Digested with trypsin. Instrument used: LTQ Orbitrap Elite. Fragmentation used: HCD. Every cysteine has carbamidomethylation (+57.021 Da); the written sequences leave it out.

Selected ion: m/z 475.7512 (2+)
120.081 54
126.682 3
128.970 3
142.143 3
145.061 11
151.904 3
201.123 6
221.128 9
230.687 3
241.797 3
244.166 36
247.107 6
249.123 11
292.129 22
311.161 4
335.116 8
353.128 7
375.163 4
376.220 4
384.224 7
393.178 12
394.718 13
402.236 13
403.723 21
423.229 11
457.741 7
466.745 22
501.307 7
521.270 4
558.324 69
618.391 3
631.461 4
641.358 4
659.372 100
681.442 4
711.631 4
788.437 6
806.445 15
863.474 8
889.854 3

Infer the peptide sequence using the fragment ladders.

In neutral form, the 2+ precursor at m/z 475.7512 has a mass of 949.488 Da.

Take water plus a proton (19.018) as the start and read the y series from the C-terminus:
y2 244.166: +225.148 = possibly K + P
y4 402.236: +158.070 = possibly A + S, or G + T
y5 501.307: +99.071 = V
y6 558.324: +57.017 = G
y7 659.372: +101.048 = T
y8 806.445: +147.073 = F
y9 863.474: +57.029 = G
Subtract the last y ion from the whole peptide (MH+): 87.02 = S

b series, read from the N-terminus, starting from a proton (1.007):
b2 145.061: +144.054 = possibly G + S
b3 292.129: +147.068 = F
b4 393.178: +101.049 = T

Reading, N- to C-terminus: SGFTGV[158.070][225.148] (unresolved stretches are given as masses).

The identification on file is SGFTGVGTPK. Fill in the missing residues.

158.070 = GT (calculated 158.069)
225.148 = PK (calculated 225.148)
The peptide's calculated mass is 949.487 Da.

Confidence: high
Labelled peaks: 244.166 = y2, 402.236 = y4, 501.307 = y5, 558.324 = y6, 659.372 = y7, 806.445 = y8, 403.723 = y8 2+, 863.474 = y9, 145.061 = b2, 292.129 = b3, 393.178 = b4, 384.224 = y4-H2O, 641.358 = y7-H2O, 788.437 = y8-H2O, 394.718 = y8-H2O 2+, 423.229 = y9-H2O 2+, 375.163 = b4-H2O, 466.745 = precursor-H2O 2+, 221.128 = int(FT-CO), 249.123 = int(FT), 120.081 = imm. F